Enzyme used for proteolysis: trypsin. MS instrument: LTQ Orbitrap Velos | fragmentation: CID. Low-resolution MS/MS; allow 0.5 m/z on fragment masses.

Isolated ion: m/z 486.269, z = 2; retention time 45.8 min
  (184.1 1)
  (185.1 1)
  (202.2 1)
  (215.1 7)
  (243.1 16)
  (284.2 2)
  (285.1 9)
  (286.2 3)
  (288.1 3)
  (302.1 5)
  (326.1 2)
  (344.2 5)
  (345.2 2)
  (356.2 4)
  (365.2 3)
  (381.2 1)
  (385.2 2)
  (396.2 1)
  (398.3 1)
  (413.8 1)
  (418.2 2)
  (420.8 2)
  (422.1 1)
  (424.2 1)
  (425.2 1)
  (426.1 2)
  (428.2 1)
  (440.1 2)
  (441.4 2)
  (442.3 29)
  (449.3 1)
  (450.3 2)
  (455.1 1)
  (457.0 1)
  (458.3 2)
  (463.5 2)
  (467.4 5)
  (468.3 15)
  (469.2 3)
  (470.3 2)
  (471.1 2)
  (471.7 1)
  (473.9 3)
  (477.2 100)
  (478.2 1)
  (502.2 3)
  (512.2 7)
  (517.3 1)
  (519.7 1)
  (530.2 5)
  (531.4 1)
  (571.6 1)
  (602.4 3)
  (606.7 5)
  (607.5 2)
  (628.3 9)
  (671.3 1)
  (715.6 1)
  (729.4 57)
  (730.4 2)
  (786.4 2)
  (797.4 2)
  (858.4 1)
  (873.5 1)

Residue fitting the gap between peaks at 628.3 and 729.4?
With a residue mass of 101.0, threonine (T) matches the gap of 101.1.

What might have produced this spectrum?
LETWPGIR [99%]

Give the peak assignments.
288.1,y2+
442.3,y4+
628.3,y5+
729.4,y6+
365.2,y6++
243.1,b2+
344.2,b3+
530.2,b4+
512.2,b4-H2O+
215.1,a2+
502.2,a4+
477.2,prec-H2O++
531.4,b4+ iso1
730.4,y6+ iso1